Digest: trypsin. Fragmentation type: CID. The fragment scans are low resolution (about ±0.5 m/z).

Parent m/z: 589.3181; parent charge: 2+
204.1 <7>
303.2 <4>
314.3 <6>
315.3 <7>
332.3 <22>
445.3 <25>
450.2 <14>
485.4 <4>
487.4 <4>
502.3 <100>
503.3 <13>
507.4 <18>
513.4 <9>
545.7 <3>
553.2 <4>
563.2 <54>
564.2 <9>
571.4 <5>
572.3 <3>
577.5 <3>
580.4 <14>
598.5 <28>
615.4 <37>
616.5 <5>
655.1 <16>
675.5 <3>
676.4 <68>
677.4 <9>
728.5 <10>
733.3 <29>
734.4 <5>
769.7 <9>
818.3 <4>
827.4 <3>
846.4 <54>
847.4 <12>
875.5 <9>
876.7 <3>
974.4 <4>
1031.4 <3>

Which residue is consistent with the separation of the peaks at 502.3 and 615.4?
The peaks are 113.1 apart, matching leucine or isoleucine (L/I) with residue mass 113.1.

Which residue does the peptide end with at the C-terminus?
Lysine, symbol K.

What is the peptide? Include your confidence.
1. [Acetyl]-MEFLIGIQGK, probability 0.99

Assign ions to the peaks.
[(204.1, "y2"), (332.3, "y3"), (445.3, "y4"), (502.3, "y5"), (615.4, "y6"), (728.5, "y7"), (875.5, "y8"), (303.2, "b2"), (450.2, "b3"), (563.2, "b4"), (676.4, "b5"), (733.3, "b6"), (846.4, "b7"), (974.4, "b8"), (1031.4, "b9"), (314.3, "y3-H2O"), (315.3, "y3-NH3"), (485.4, "y5-NH3"), (580.4, "prec-H2O²⁺"), (503.3, "y5 iso1"), (564.2, "b4 iso1"), (616.5, "y6 iso1"), (677.4, "b5 iso1"), (734.4, "b6 iso1"), (847.4, "b7 iso1"), (876.7, "y8 iso1")]

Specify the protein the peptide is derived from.
Proteasome subunit beta (CGI_10003170, K1PDC6), residues 1 to 10 (not unique: other genes encoding it, 1).

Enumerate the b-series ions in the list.
b2, b3, b4, b5, b6, b7, b8 and b9.

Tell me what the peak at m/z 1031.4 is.
At m/z 1031.4 the ion is b9, which denotes the first 9 residues (MEFLIGIQG), charge 1+.